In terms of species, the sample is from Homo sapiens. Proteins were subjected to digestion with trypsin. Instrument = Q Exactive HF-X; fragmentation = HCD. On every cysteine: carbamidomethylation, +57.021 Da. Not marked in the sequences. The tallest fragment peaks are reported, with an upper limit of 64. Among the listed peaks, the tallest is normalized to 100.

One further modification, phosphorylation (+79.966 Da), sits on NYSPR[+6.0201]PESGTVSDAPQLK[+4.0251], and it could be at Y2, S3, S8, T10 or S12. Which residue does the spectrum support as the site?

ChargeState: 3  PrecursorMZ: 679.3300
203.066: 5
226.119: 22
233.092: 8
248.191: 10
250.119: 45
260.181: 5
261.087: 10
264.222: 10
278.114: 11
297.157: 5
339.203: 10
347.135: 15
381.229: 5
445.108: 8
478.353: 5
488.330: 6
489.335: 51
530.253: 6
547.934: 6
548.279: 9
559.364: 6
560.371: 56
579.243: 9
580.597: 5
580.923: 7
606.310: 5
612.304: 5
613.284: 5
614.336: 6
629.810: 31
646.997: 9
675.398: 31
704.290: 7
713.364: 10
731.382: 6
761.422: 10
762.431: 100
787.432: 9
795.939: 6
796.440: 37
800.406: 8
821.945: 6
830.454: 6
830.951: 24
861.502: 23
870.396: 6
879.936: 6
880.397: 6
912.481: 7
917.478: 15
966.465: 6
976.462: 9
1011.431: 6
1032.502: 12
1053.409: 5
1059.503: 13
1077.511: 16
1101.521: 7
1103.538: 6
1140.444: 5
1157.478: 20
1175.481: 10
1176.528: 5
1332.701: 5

The modification must be on S3, not on Y2, to fit b2+ at 278.114 and y16++ at 879.936. b3+ at 445.108, b5+ at 704.290 and y15++ at 796.440: consistent with S3, not with S8. The ion evidence from b3+ at 445.108, b5+ at 704.290 and y15++ at 796.440 matches a modified S3 and not a modification on T10. The position is S3, as in NYS[+79.9663]PR[+6.0201]PESGTVSDAPQLK[+4.0251].

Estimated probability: 99%
Identified fragments: 762.43 y7+ | 560.37 y5+ | 489.34 y4+ | 250.12 a2+ | 796.44 y15++ | 675.40 y6+ | 830.95 y16-H3PO4++ | 861.50 y8+ | 226.12 internal PQ | 1157.48 b10-H2O+ | 1077.51 b10-H3PO4+ | 347.14 b3-H3PO4+ | 278.11 b2+ | 261.09 b2-NH3+ | 339.20 internal PQL | 264.22 y2+ | 1175.48 b10+ | 579.24 b10-H2O++ | 787.43 y15-H2O++ | 976.46 b9-H3PO4+ | 445.11 b3+ | 704.29 b5+ | 912.48 y17-H3PO4++ | 879.94 y16++ | 260.18 internal PR[+6.0201] | 203.07 internal SD | 1332.70 y13+ | 297.16 internal APQ | 606.31 b5-H3PO4+